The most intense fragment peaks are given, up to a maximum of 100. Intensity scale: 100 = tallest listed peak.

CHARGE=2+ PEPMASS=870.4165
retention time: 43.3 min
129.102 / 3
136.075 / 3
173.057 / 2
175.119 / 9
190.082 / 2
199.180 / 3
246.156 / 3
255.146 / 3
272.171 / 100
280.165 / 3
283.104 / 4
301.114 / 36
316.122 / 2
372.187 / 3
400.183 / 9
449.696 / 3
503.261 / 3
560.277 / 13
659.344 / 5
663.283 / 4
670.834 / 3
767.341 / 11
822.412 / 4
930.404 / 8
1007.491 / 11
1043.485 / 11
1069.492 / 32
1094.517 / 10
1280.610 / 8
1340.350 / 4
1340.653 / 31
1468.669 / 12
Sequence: DGQVPTVLYGHGEDPR
Confidence: 90%
Chemical formula: C75H114N22O26 | Calculated mass: 1738.8275 Da | Precursor error: -5.2 ppm | Share of listed intensity explained: 69% | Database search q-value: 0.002 | Measured neutral mass: 1738.818 Da | Order not fixed by the main ion series: D1-G2, P5-V7, G10-D14
Annotation: y2 (272.17), b3 (301.11), y12 (1340.65), b14 (1468.67), y7 (767.34), y9 (1043.49), b4 (400.18), y1 (175.12), y8 (930.40), b3-H2O (283.10), imm Y (136.08), y12(2+) (670.83), a4 (372.19), y2-NH3 (255.15), b2 (173.06)

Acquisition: enzyme=trypsin. The measurements used Q Exactive as the mass spectrometer and HCD for fragmentation.